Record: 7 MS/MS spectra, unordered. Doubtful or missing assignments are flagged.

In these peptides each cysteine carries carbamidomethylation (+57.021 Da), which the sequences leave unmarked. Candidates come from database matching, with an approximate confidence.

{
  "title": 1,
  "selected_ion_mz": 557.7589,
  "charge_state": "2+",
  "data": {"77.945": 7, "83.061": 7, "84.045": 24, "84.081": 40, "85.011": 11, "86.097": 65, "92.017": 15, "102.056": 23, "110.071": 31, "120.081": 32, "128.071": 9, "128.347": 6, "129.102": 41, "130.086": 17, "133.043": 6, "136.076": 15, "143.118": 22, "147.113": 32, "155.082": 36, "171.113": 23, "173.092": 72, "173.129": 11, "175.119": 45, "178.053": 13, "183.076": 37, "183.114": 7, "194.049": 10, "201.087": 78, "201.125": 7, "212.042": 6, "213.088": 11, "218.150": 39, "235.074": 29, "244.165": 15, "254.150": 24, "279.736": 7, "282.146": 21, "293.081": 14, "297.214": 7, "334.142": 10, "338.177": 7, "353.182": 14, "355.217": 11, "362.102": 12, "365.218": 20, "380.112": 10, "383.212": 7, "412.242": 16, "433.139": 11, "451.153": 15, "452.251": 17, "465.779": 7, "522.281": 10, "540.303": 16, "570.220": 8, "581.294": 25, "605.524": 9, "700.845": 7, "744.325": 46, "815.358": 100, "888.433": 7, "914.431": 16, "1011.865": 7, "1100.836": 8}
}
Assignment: EAVAM(+31.99)ESFAK 90%
Precursor error: +1.8 ppm
Bonds covered: 8 of 9
Matched peaks: 84.045 imm E-18; 84.081 imm K-17; 102.056 a1; 120.081 imm F; 129.102 y1-18; 130.086 y1-17; 143.118 internal AV-28; 147.113 y1; 171.113 internal AV; 173.092 a2; 183.076 b2-18; 201.087 b2; 201.125 y2-17; 218.150 y2; 235.074 internal AM(+31.99); 282.146 b3-18; 293.081 internal M(+31.99)E; 334.142 internal VAM(+31.99); 353.182 b4-18; 362.102 internal M(+31.99)ES-18; 365.218 y3; 380.112 internal M(+31.99)ES; 451.153 internal AM(+31.99)ES; 452.251 y4; 581.294 y5; 744.325 y6; 815.358 y7; 914.431 y8

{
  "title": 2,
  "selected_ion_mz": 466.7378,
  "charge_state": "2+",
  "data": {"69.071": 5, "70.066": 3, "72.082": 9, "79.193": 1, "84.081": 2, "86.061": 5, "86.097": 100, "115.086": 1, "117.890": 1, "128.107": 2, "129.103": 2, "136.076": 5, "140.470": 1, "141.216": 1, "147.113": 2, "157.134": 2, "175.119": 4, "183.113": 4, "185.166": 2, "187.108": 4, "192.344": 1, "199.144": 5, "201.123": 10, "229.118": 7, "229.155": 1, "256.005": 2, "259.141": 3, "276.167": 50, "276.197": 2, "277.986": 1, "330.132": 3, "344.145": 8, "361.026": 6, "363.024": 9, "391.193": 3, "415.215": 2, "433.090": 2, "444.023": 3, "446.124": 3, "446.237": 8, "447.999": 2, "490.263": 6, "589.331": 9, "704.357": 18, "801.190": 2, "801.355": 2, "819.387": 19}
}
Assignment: IDDVVN(+0.98)TR 99%
Precursor error: -0.0 ppm
Bonds covered: 7 of 7
Matched peaks: 72.082 imm V; 86.097 imm L/I; 175.119 y1; 199.144 internal VV; 201.123 a2; 229.118 b2; 259.141 y2-17; 276.167 y2; 330.132 internal DDV; 344.145 b3; 391.193 y3; 490.263 y4; 589.331 y5; 704.357 y6; 819.387 y7

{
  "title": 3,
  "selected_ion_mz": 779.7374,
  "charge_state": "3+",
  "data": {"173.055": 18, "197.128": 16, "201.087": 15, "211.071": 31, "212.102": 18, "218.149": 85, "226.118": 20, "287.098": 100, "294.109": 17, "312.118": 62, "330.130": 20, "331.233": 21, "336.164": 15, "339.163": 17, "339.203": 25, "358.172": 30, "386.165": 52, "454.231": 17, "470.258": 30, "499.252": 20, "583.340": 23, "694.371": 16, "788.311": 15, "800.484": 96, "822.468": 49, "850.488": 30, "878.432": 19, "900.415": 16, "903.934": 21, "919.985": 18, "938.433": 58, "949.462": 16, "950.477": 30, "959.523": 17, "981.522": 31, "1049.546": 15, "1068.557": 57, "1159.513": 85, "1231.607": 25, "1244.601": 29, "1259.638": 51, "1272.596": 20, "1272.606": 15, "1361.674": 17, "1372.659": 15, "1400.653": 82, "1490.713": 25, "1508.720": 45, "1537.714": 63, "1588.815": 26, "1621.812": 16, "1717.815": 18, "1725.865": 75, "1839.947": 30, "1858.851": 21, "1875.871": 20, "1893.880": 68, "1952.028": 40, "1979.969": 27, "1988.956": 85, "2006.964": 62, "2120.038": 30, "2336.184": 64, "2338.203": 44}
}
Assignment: DGNVLLHEMQIQHPTASLIAK with a sodium ion in place of a proton (+21.982 Da) (unlocalised) 45%; or DGNVLLHEMQIQHPTASIIAK and a sodium ion in place of a proton (+21.982 Da), position not fixed by the fragments 45%
The I/L forms fit the peaks equally well.
Matched peaks (best match): 173.055 b2; 218.149 y2; 287.098 b3; 331.233 y3; 336.164 internal HPT; 358.172 a4; 386.165 b4; 470.258 internal PTASL; 499.252 b5; 583.340 internal PTASLI; 800.484 y8; 900.415 b8; 903.934 b16^2; 919.985 y16^2; 938.433 b17-18^2; 1159.513 b10; 1244.601 a11; 1272.606 b11; 1372.659 a12; 1400.653 b12; 1537.714 b13; 1588.815 y14; 1717.815 b15-18; 1725.865 y15; 1875.871 b17-18; 1893.880 b17; 1952.028 y17; 1988.956 b18-18; 2006.964 b18; 2120.038 b19

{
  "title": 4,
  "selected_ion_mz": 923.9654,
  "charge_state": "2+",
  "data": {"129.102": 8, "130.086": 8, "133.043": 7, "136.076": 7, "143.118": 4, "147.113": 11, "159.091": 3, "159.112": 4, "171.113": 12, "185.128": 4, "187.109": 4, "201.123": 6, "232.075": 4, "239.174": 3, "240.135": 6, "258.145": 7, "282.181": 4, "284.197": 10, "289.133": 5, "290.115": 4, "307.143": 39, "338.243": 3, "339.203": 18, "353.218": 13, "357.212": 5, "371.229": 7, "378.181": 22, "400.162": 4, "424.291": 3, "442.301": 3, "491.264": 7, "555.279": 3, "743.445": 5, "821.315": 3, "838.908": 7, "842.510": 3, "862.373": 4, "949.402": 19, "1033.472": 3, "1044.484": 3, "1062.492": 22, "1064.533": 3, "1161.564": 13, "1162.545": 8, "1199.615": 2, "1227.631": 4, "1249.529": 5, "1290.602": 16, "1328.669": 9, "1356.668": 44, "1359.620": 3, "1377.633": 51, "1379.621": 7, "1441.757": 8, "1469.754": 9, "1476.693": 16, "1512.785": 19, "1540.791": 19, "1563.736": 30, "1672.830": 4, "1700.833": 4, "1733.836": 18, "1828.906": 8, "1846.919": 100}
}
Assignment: IGLSVSEVISGYEIACK with a sodium ion in place of a proton (+21.982 Da) (unlocalised) 90%
Matched peaks: 129.102 y1-18; 130.086 y1-17; 133.043 imm C(cam); 136.076 imm Y; 143.118 a2; 147.113 y1; 159.112 internal SV-28; 171.113 b2; 185.128 internal IA; 187.109 internal SV; 201.123 internal LS; 232.075 internal AC; 240.135 internal GLS-18; 258.145 internal GLS; 284.197 b3; 289.133 y2-18; 290.115 y2-17; 307.143 y2; 353.218 b4-18; 357.212 internal GLSV; 371.229 b4; 378.181 y3; 491.264 y4; 838.908 y15^2; 862.373 y7; 949.402 y8; 1044.484 y9-18; 1062.492 y9; 1161.564 y10; 1290.602 y11; 1328.669 a13; 1356.668 b13; 1359.620 y12-18; 1377.633 y12; 1441.757 a14; 1469.754 b14; 1476.693 y13; 1512.785 a15; 1540.791 b15; 1563.736 y14; 1672.830 a16; 1700.833 b16; 1733.836 y16; 1846.919 precursor

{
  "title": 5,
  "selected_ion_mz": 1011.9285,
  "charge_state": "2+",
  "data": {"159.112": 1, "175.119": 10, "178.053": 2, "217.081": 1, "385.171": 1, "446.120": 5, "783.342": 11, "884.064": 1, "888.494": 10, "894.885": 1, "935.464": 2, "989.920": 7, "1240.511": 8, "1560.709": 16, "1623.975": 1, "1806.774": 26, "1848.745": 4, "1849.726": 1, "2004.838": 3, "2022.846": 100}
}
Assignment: TDMDNQIVVSDYAQMDR with a sodium ion in place of a proton (+21.982 Da); the site is not settled 40%; or something else 60%
Matched peaks: 175.119 y1; 217.081 b2; 783.342 y6; 894.885 y15-18^2; 1240.511 b11; 1560.709 y13; 1806.774 y15; 1848.745 b16; 2022.846 precursor

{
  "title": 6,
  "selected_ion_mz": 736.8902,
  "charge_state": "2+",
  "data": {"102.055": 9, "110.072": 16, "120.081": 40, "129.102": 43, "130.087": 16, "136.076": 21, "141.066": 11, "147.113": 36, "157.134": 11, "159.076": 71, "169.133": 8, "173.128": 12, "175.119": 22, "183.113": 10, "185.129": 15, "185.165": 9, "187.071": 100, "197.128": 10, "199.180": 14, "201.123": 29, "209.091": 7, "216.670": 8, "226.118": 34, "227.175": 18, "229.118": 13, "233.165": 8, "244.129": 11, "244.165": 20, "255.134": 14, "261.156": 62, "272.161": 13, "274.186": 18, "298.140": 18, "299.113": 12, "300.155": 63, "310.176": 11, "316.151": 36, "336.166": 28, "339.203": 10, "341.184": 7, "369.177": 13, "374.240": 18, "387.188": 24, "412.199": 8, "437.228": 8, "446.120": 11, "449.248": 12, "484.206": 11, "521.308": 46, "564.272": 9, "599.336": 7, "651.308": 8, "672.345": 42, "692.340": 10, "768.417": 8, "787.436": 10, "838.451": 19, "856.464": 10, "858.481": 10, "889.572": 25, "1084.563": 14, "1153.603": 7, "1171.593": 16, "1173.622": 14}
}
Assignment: DALSDLALH(+15.99)FLNK 75%; or something else 25%
Matched peaks: 110.072 imm H; 120.081 imm F; 129.102 y1-18; 130.087 y1-17; 147.113 y1; 157.134 internal AL-28; 159.076 a2; 173.128 internal LS-28; 183.113 internal LS-18; 185.129 internal AL; 187.071 b2; 201.123 internal LS; 229.118 internal DL; 244.129 y2-17; 261.156 y2; 272.161 a3; 298.140 internal LSD-18; 300.155 b3; 316.151 internal LSD; 369.177 b4-18; 374.240 y3; 387.188 b4; 484.206 b5-18; 521.308 y4; 858.481 y7; 1173.622 y10

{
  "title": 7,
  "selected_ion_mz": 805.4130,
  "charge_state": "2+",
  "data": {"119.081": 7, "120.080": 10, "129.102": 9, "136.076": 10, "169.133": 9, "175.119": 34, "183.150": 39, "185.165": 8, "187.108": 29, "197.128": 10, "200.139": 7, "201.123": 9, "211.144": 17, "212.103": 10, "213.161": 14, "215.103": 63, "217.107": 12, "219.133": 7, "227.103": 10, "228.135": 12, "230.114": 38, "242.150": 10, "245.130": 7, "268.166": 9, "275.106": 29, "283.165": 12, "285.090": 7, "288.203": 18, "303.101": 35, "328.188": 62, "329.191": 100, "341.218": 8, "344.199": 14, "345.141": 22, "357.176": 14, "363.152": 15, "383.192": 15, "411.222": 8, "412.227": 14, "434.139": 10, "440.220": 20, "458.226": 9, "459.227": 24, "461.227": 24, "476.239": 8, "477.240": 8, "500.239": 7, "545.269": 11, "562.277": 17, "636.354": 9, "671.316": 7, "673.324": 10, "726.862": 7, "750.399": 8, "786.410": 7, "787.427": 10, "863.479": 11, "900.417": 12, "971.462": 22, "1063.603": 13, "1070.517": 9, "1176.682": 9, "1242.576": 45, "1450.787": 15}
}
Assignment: (+42.01)-EMMLSIINSSITTK 40%; or something else 60%
Matched peaks: 129.102 y1-18; 275.106 a2; 285.090 b2-18; 303.101 b2; 434.139 b3; 636.354 y6; 750.399 y7; 863.479 y8; 1063.603 y10; 1176.682 y11

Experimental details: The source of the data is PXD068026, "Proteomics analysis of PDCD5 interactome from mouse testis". Derived from Mus musculus. The study identifies proteins that interact with PDCD5 in mouse testis. PDCD5 was immunoprecipitated from wild type mouse testis and the co-purified proteins were identified by LC-MS/MS. Proteolysis: trypsin. Instrument of acquisition: Q Exactive Plus. Fragment m/z values are singly charged equivalents where a charge could be assigned, and as recorded otherwise.